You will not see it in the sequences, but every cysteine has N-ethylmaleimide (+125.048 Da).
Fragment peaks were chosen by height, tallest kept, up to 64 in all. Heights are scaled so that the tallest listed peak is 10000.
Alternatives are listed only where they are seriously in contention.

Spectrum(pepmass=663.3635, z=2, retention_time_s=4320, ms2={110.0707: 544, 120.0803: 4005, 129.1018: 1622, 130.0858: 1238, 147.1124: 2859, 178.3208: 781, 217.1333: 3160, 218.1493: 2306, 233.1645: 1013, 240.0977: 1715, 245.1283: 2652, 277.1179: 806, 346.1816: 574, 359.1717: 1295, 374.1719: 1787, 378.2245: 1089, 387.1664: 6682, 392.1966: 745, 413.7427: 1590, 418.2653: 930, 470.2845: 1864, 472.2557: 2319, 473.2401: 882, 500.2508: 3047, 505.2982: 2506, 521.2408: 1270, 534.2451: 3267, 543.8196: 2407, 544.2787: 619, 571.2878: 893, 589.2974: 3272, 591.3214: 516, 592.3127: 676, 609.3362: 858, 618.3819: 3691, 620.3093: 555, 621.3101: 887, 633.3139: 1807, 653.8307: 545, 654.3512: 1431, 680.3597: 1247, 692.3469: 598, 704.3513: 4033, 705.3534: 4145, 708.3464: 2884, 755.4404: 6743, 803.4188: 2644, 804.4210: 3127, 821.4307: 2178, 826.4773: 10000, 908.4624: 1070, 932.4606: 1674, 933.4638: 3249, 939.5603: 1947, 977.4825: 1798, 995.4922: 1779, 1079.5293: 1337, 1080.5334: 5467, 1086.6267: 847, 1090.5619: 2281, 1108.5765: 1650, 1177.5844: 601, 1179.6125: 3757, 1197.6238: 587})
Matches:
- (pyro)-QQFIAHLSSLAK 99%
Formula: C61H96N16O17
Error: -1.1 ppm
Explained intensity: 60%
Precursor neutral mass: 1324.712 Da
Order not shown by the fragments: Q1-Q2
What each peak is: 110.0707 is imm. H; 120.0803 is imm. F; 129.1018 is y1-H2O; 130.0858 is y1-NH3; 147.1124 is y1; 218.1493 is y2; 240.0977 is b2; 359.1717 is a3; 378.2245 is y7^2+; 387.1664 is b3; 413.7427 is y8^2+; 418.2653 is y4; 470.2845 is y9^2+; 472.2557 is a4; 500.2508 is b4; 505.2982 is y5; 543.8196 is y10^2+; 571.2878 is b5; 618.3819 is y6; 708.3464 is b6; 755.4404 is y7; 803.4188 is b7-H2O; 821.4307 is b7; 826.4773 is y8; 908.4624 is b8; 939.5603 is y9; 977.4825 is b9-H2O; 995.4922 is b9; 1086.6267 is y10; 1090.5619 is b10-H2O; 1108.5765 is b10; 1179.6125 is b11
Likely interfering peptide: FPFEVAVGMNGR [z=2] - 245.1283 is b2; 346.1816 is y3; 392.1966 is b3; 521.2408 is b4; 534.2451 is y5; 620.3093 is b5; 633.3139 is y6; 704.3513 is y7; 932.4606 is y9; 1079.5293 is y10

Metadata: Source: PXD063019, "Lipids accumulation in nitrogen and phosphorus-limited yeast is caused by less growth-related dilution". The study covers Yarrowia lipolytica and Rhodotorula toruloides. Recorded for this sample: strain: IFO0880; material: cells; method: label-free data-dependent acquisition, Orbitrap Fusion Lumos. Proteins were subjected to digestion with trypsin. The method of fragmentation was HCD.